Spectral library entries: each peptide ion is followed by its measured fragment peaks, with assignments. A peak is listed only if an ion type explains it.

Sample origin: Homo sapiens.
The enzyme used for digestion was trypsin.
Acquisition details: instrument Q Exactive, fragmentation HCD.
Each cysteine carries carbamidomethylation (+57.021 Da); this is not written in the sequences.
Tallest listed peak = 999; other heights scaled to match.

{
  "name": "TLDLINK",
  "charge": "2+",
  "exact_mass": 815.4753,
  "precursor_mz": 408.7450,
  "mzs": [129.103, 130.087, 147.113, 187.145, 197.129, 201.124, 215.140, 228.135, 229.119, 243.146, 244.130, 261.156, 330.166, 342.203, 374.241, 456.246, 487.326, 585.327, 602.353, 715.441],
  "intensities": [217, 91, 119, 999, 14, 89, 112, 41, 162, 35, 70, 316, 37, 68, 89, 18, 66, 14, 224, 24],
  "assignment": ["y1-H2O", "y1-NH3", "y1", "a2", "b2-H2O", "int(LD-CO)", "b2", "int(IN)", "int(LD)", "y2-H2O", "y2-NH3", "y2", "b3", "int(LDL)", "y3", "int(DLIN)", "y4", "y5-NH3", "y5", "y6"]
}
Probability: 99%

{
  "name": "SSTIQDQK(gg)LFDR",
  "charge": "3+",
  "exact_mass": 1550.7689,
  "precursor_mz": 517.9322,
  "mzs": [101.072, 120.081, 147.077, 157.061, 158.093, 175.072, 175.119, 258.109, 273.119, 290.146, 372.151, 437.216, 452.242, 550.301, 573.288, 792.436, 903.467, 920.495, 1035.526, 1146.566, 1163.583],
  "intensities": [384, 382, 785, 92, 88, 364, 967, 390, 79, 362, 72, 999, 90, 729, 433, 230, 96, 150, 326, 88, 148],
  "assignment": ["immonium Q", "immonium F", "a2", "b2-H2O", "y1-NH3", "b2", "y1", "b3-H2O", "y2-NH3", "y2", "int(QDQ)", "y3", "y6-NH3^2", "y4", "y8-H2O^2", "y5", "y6-NH3", "y6", "y7", "y8-NH3", "y8"]
}
Probability: 99%

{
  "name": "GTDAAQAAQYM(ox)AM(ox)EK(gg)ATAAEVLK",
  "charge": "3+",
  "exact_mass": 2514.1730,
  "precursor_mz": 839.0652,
  "mzs": [101.072, 115.087, 129.103, 130.087, 131.082, 136.076, 141.066, 143.082, 147.113, 159.077, 187.072, 200.103, 217.082, 256.093, 258.109, 260.197, 270.109, 271.141, 274.104, 288.119, 311.107, 317.146, 327.131, 342.178, 345.141, 359.266, 363.167, 382.143, 388.184, 398.168, 416.178, 434.204, 488.309, 510.204, 526.226, 527.209, 559.346, 597.263, 615.276, 630.384, 668.300, 696.366, 731.433, 737.884, 769.883, 770.386, 802.469, 819.418, 819.919, 851.414, 906.439, 906.934, 918.962, 950.958, 954.482, 986.487, 1042.003, 1044.608, 1173.649, 1256.686, 1320.688, 1327.730, 1391.724, 1474.758],
  "intensities": [289, 130, 291, 199, 263, 123, 467, 291, 422, 510, 287, 670, 91, 999, 238, 569, 81, 529, 904, 109, 114, 285, 416, 115, 664, 373, 112, 118, 165, 485, 447, 101, 237, 92, 118, 115, 305, 82, 146, 329, 79, 100, 428, 97, 81, 131, 528, 165, 193, 255, 119, 189, 166, 154, 112, 119, 96, 163, 205, 87, 120, 132, 194, 89],
  "assignment": ["immonium Q", "int(AA-CO)", "y1-H2O", "y1-NH3", "a2", "immonium Y", "b2-H2O", "int(AA)", "y1", "b2", "int(DA)", "int(AQ)", "int(TD)", "b3-H2O", "int(DAA)", "y2", "int(TDA-H2O)", "int(AAQ)", "b3", "int(TDA)", "int(YM(ox))", "a4", "b4-H2O", "int(AAQA)", "b4", "y3", "int(AQY)", "int(YM(ox)A)", "a5", "b5-H2O", "b5", "int(AAQY)", "y4", "int(AQYM(ox))", "b6-H2O", "b6-NH3", "y5", "b7-H2O", "b7", "y6", "b8-H2O", "y12^2", "y7", "y13-CH4SO^2", "y13^2", "y13^2 M+1", "y8", "y14-CH4SO^2", "y14-CH4SO^2 M+1", "y14^2", "y15-H2O^2", "y15-NH3^2", "y16-CH4SO^2", "y16^2", "y17-CH4SO^2", "y17^2", "y18-NH3^2", "y9", "y10", "y11-CH4SO", "y11", "y12-CH4SO", "y12", "y13-CH4SO"]
}
Probability: 99%

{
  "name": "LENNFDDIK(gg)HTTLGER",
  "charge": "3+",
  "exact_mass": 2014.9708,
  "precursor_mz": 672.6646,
  "mzs": [102.056, 110.072, 120.081, 175.119, 201.099, 201.124, 215.140, 226.083, 229.094, 229.120, 243.135, 244.094, 357.178, 361.184, 376.164, 378.131, 398.212, 407.215, 471.222, 471.259, 474.269, 528.282, 575.317, 584.827, 586.286, 608.321, 633.337, 642.345, 642.841, 658.353, 676.366, 690.849, 691.348, 699.855, 764.382, 764.882, 773.389, 795.412, 813.424, 821.899, 822.399, 830.411, 830.911, 878.922, 887.437, 887.934, 942.949, 943.449, 951.958, 952.453, 1055.562, 1168.645, 1398.708],
  "intensities": [174, 293, 339, 351, 43, 75, 999, 59, 186, 50, 520, 64, 71, 187, 56, 107, 40, 43, 40, 36, 109, 158, 251, 135, 48, 39, 66, 135, 153, 37, 389, 48, 81, 148, 35, 52, 214, 69, 516, 61, 67, 95, 164, 159, 137, 195, 40, 103, 44, 63, 125, 54, 48],
  "assignment": ["immonium E", "immonium H", "immonium F", "y1", "int(NN-CO)", "int(DI-CO)", "a2", "int(EN-H2O)", "int(NN)", "int(DI)", "b2", "int(EN)", "b3", "y3", "int(NNF)", "int(FDD)", "y7-H2O^2", "y7^2", "b4", "int(DIK(gg))", "y4", "y8^2", "y5", "y9^2", "int(DDIK(gg))", "int(DIK(gg)H)", "y10-H2O^2", "y10^2", "y10^2 M+1", "y6-H2O", "y6", "y11-H2O^2", "y11-NH3^2", "y11^2", "y12-H2O^2", "y12-NH3^2", "y12^2", "y7-H2O", "y7", "y13-NH3^2", "y13-NH3^2 M+1", "y13^2", "y13^2 M+1", "y14-NH3^2", "y14^2", "y14^2 M+1", "y15-H2O^2", "y15-NH3^2", "y15^2", "y15^2 M+1", "y8", "y9", "y11"]
}
Probability: 99%